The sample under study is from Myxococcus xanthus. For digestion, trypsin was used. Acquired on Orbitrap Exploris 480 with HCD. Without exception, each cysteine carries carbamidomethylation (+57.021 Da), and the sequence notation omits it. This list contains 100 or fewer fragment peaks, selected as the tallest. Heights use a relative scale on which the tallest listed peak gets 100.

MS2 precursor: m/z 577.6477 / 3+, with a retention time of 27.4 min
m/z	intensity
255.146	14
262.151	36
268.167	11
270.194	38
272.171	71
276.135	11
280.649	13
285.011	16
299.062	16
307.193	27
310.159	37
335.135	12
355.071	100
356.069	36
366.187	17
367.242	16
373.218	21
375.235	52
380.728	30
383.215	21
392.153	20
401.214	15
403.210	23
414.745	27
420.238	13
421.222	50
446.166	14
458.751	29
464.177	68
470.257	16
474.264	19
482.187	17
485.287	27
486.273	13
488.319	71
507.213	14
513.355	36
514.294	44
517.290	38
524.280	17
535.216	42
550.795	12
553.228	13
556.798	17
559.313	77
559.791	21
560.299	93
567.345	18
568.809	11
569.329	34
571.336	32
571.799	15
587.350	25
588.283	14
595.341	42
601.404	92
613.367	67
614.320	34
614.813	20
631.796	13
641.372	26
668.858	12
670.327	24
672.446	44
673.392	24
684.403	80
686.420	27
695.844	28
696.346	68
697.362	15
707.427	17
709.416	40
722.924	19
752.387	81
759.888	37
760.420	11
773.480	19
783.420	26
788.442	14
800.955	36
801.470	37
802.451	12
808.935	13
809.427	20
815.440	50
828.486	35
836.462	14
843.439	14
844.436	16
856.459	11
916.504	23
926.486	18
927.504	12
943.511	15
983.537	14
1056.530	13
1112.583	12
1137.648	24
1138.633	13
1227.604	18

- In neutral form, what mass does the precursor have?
  Taking the proton mass 1.00728 off the m/z and then multiplying by 3 gives 1729.921 Da.

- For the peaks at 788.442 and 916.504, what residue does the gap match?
  Observed difference: 128.062. Matching residue: glutamine (Q). Residue mass: 128.059.

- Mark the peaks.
  255.146 y2-NH3; 272.171 y2; 307.193 y5^2; 401.214 y3; 458.751 b7^2; 514.294 y4; 524.280 b8^2; 550.795 b9-H2O^2; 559.791 b9^2; 613.367 y5; 641.372 b5; 684.403 y6; 788.442 b6; 815.440 y7; 916.504 b7; 926.486 y8-NH3; 943.511 y8

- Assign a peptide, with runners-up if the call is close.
  KRNEIFQMAVLEPR
Posterior probability: 0.99

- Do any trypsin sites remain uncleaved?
  Total missed: 2 (after K1 and R2).

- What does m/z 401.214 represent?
  Ion y3 is the peak at m/z 401.214: the last 3 residues (EPR), charge 1+.

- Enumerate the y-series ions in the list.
  y2, y3, y4, y5, y6, y7 and y8.